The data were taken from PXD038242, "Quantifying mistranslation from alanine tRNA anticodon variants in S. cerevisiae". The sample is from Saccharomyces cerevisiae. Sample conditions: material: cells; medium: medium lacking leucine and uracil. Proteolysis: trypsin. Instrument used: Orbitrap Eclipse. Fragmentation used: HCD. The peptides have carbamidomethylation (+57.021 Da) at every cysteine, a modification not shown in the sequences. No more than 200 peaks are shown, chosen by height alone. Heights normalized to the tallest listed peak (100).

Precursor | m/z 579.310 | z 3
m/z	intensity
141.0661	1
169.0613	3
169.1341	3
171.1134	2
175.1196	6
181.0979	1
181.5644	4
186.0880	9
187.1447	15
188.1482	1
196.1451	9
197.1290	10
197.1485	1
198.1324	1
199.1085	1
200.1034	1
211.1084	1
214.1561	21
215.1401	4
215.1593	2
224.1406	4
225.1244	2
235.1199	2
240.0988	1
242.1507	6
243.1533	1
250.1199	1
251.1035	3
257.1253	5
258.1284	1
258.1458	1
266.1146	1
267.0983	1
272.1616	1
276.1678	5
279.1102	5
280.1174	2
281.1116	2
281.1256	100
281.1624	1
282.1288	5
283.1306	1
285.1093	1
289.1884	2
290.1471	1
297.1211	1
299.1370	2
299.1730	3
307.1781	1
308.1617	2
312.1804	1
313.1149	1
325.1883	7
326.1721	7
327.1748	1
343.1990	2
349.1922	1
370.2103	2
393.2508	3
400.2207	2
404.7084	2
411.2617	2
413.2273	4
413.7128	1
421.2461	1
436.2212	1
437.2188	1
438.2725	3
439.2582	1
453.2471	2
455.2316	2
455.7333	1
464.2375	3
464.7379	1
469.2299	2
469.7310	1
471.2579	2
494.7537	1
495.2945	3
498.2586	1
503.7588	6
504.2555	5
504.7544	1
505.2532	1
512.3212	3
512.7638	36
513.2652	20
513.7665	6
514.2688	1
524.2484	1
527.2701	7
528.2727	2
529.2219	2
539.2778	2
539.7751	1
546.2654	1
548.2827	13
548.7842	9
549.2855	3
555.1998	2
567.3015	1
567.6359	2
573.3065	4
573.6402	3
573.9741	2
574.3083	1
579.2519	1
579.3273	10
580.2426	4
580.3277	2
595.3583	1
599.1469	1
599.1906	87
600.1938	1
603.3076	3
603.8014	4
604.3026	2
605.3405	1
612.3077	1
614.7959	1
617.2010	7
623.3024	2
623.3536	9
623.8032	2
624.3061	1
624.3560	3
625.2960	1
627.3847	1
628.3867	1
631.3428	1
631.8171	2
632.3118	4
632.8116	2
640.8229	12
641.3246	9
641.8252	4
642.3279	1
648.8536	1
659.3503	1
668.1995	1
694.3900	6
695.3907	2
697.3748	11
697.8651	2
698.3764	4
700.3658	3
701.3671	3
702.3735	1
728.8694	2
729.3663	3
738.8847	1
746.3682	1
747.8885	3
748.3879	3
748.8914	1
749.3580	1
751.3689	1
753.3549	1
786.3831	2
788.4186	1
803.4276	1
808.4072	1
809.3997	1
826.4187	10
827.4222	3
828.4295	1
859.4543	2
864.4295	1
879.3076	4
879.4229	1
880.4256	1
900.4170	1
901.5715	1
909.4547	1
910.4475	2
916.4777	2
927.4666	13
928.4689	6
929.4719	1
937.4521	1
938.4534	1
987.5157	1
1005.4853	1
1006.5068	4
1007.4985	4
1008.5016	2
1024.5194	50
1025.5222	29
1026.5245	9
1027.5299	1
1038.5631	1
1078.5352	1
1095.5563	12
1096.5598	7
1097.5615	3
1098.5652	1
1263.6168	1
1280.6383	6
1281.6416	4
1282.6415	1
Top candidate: QITIGQAPTEK[Acetyl]NHTR, probability 0.99
Mods: acetylation on K11; Formula: C73H122N24O25; Calculated mass: 1734.9013 Da; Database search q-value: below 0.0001; Protein match: C-1-tetrahydrofolate synthase, cytoplasmic (ADE3, P07245); Species: Saccharomyces cerevisiae; Neutral mass: 1734.908 Da
Marked peaks: 175.1196 y1, 276.1678 y2, 413.2273 y3, 527.2701 y4, 697.3748 y5, 349.1922 y5 2+, 826.4187 y6, 413.7128 y6 2+, 927.4666 y7, 464.2375 y7 2+, 1024.5194 y8, 512.7638 y8 2+, 1095.5563 y9, 548.2827 y9 2+, 612.3077 y10 2+, 1280.6383 y11, 640.8229 y11 2+, 747.8885 y13 2+, 242.1507 b2, 343.1990 b3, 808.4072 y6-H2O, 809.3997 y6-NH3, 404.7084 y6-H2O 2+, 909.4547 y7-H2O, 910.4475 y7-NH3, 455.2316 y7-H2O 2+, 1006.5068 y8-H2O, 503.7588 y8-H2O 2+, 1078.5352 y9-NH3, 539.2778 y9-H2O 2+, 603.3076 y10-H2O 2+, 603.8014 y10-NH3 2+, 1263.6168 y11-NH3, 631.8171 y11-H2O 2+, 632.3118 y11-NH3 2+, 738.8847 y13-H2O 2+, 224.1406 b2-H2O, 225.1244 b2-NH3, 325.1883 b3-H2O, 326.1721 b3-NH3, 438.2725 b4-H2O, 439.2582 b4-NH3, 495.2945 b5-H2O, 623.3536 b6-H2O, 694.3900 b7-H2O, 214.1561 a2, 573.3065 precursor-H2O 3+, 171.1134 internal IG, 181.0979 internal PT-H2O, 186.0880 internal GQ, 187.1447 internal IT-CO, 197.1290 internal IT-H2O, 199.1085 internal PT, 200.1034 internal QA, 215.1401 internal IT, 257.1253 internal GQA, 272.1616 internal TIG, 299.1730 internal IGQ, 370.2103 internal IGQA, 400.2207 internal TIGQ, 498.2586 internal PTEK[Acetyl], 749.3580 internal PTEK[Acetyl]NH, 188.1482 internal IT-CO M+1, 198.1324 internal IT-H2O M+1, 215.1593 a2 M+1, 243.1533 b2 M+1, 258.1284 internal GQA M+1, 327.1748 b3-NH3 M+1, 455.7333 y7-H2O 2+ M+1, 464.7379 y7 2+ M+1, 504.2555 y8-H2O 2+ M+1, 504.7544 y8-H2O 2+ M+2, 505.2532 y8-H2O 2+ M+3, 513.2652 y8 2+ M+1, 513.7665 y8 2+ M+2, 514.2688 y8 2+ M+3, 528.2727 y4 M+1, 539.7751 y9-H2O 2+ M+1, 548.7842 y9 2+ M+1, 549.2855 y9 2+ M+2, 573.6402 precursor-H2O 3+ M+1, 573.9741 precursor-H2O 3+ M+2, 574.3083 precursor-H2O 3+ M+3, 604.3026 y10-NH3 2+ M+1, 624.3560 b6-H2O M+1, 632.8116 y11-NH3 2+ M+1, 641.3246 y11 2+ M+1, 641.8252 y11 2+ M+2, 642.3279 y11 2+ M+3, 695.3907 b7-H2O M+1, 698.3764 y5 M+1, 748.3879 y13 2+ M+1, 748.8914 y13 2+ M+2, 827.4222 y6 M+1, 828.4295 y6 M+2, 928.4689 y7 M+1, 929.4719 y7 M+2, 1025.5222 y8 M+1, 1026.5245 y8 M+2, 1027.5299 y8 M+3, 1096.5598 y9 M+1, 1097.5615 y9 M+2, 1098.5652 y9 M+3, 1281.6416 y11 M+1, 1282.6415 y11 M+2